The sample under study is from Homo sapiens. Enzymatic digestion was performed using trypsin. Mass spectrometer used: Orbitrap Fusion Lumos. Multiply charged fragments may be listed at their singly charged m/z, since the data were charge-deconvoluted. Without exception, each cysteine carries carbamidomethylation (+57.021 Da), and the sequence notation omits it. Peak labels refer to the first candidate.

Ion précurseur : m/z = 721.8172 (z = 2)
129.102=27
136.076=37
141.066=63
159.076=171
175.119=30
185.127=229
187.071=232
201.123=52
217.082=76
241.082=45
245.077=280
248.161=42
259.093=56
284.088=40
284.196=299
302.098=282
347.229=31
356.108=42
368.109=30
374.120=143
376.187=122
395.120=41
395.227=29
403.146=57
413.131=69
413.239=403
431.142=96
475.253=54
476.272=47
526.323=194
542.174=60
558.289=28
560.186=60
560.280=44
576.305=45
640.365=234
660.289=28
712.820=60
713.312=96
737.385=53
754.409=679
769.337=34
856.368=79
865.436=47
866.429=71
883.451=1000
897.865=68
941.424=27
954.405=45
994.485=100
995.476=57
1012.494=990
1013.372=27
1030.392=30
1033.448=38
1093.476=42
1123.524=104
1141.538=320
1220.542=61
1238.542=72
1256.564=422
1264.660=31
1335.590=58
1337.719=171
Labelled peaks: 185.127 = y1 +R[Label:13C(6)15N(4)], 284.196 = y2 +V, 413.239 = y3 +E, 526.323 = y4 +L, 640.365 = y5 +N, 754.409 = y6 +N, 883.451 = y7 +E, 1012.494 = y8 +E, 1141.538 = y9 +E, 1256.564 = y10 +D, 187.071 = b2 +GE, 302.098 = b3 +D, 431.142 = b4 +E, 560.186 = b5 +E, 1030.392 = b9, 395.227 = y3-H2O, 737.385 = y6-NH3, 865.436 = y7-H2O, 866.429 = y7-NH3, 994.485 = y8-H2O, 995.476 = y8-NH3, 1123.524 = y9-H2O, 1238.542 = y10-H2O, 284.088 = b3-H2O, 413.131 = b4-H2O, 542.174 = b5-H2O, 1013.372 = b9-NH3, 159.076 = a2, 403.146 = a4, 217.082 = ED-CO internal, 241.082 = EE-H2O internal, 245.077 = ED internal, 259.093 = EE internal, 356.108 = EDE-H2O internal, 374.120 = EDE internal
Best match: GEDEEENNLEVR[Label:13C(6)15N(4)]
Estimated confidence: 99%
Could also be: none in contention
Mods: a heavy SILAC label on R12; Monoisotopic mass: 1441.6196 Da; Error: +0.1 ppm; Backbone bonds with an ion: 10 of 11; Measured neutral mass: 1441.620 Da